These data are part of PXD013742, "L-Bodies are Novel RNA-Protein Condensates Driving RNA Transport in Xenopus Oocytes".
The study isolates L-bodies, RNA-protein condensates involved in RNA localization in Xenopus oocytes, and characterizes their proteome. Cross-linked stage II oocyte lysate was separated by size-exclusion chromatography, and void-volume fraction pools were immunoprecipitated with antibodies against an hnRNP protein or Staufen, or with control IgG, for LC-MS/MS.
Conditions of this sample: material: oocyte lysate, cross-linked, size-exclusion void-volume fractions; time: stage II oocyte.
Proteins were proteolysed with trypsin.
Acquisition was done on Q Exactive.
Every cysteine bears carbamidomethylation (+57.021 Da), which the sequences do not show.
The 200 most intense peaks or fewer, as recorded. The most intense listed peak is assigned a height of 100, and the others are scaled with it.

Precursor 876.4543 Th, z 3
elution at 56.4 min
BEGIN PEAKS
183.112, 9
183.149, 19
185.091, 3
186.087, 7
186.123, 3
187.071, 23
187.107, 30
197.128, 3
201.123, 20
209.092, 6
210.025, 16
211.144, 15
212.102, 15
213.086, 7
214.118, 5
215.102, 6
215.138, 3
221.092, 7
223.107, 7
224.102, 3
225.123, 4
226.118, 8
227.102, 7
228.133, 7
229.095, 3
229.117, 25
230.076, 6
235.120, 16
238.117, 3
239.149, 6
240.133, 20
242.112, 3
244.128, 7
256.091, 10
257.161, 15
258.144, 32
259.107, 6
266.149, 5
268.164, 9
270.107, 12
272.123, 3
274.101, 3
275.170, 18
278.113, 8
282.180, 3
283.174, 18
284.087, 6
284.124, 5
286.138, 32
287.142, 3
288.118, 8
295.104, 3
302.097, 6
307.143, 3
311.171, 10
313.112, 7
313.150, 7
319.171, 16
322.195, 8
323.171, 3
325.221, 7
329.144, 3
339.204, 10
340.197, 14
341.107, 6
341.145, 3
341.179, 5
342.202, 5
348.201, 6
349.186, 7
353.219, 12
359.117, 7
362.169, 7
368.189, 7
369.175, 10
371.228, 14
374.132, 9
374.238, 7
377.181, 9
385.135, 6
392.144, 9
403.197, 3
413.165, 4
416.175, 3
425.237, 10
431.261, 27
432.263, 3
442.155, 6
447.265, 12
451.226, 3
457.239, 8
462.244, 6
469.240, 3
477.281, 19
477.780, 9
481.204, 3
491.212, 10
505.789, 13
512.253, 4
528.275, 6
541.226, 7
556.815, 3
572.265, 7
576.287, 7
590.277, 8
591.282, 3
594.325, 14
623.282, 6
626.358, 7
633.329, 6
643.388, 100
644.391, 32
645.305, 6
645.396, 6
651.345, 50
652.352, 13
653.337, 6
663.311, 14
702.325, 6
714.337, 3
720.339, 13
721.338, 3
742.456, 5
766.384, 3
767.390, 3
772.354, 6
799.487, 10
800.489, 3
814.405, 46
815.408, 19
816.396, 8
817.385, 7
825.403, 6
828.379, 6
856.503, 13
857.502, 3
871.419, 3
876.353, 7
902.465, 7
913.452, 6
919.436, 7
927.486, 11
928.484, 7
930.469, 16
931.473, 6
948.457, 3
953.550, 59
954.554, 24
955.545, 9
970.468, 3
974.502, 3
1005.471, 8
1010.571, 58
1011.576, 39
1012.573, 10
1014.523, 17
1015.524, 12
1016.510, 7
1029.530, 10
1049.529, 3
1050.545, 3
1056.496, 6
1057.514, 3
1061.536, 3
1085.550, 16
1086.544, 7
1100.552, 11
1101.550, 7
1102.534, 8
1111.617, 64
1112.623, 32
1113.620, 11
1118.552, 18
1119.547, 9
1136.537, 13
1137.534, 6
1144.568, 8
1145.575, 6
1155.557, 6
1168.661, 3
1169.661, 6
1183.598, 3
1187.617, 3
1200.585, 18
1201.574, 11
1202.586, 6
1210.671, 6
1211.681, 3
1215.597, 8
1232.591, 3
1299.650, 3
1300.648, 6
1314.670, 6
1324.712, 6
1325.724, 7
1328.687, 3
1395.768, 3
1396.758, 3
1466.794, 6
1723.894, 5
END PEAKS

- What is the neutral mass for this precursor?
  2626.341 Da = 3 × (m/z − 1.00728).

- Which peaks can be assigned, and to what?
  [(275.170, "y2"), (374.238, "y3"), (431.261, "y4"), (594.325, "y5"), (651.345, "y6"), (814.405, "y7"), (927.486, "y8"), (1014.523, "y9"), (1085.550, "y10"), (1200.585, "y11"), (1299.650, "y12"), (229.117, "b2"), (286.138, "b3"), (633.329, "b6"), (974.502, "b9"), (1061.536, "b10"), (1118.552, "b11"), (1215.597, "b12"), (1328.687, "b13"), (257.161, "y2-H2O"), (1100.552, "b11-H2O"), (1232.591, "b24-NH3 2+"), (201.123, "a2"), (258.144, "a3"), (1187.617, "a12"), (224.102, "int SGP-H2O"), (242.112, "int SGP"), (256.091, "int DAS-H2O"), (268.164, "int GIP"), (274.101, "int DAS"), (278.113, "int GYG"), (348.201, "int IPH"), (377.181, "int GYGV"), (425.237, "int PLVD"), (462.244, "int PHLN"), (576.287, "int PHLNN"), (287.142, "b3 isotope"), (432.263, "y4 isotope"), (652.352, "y6 isotope"), (815.408, "y7 isotope"), (928.484, "y8 isotope"), (1015.524, "y9 isotope"), (1086.544, "y10 isotope"), (1101.550, "b11-H2O isotope"), (1119.547, "b11 isotope")]

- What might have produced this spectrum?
  IDGIPHLNNSGPLVDASLYGYGVQK
Certainty: firm, 99%
Alternative assignments: none close

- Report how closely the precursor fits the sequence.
  By calculation the m/z is 876.4536, which means an error of +0.7 ppm.

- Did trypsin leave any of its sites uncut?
  Missed sites: 0.

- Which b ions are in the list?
  b2, b3, b6, b9, b10, b11, b12 and b13.

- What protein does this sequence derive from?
  Far upstream element binding protein 3 S homeolog (fubp3.S, Q6PAA0), residues 34 to 58 (other genes whose proteins hold it: 2).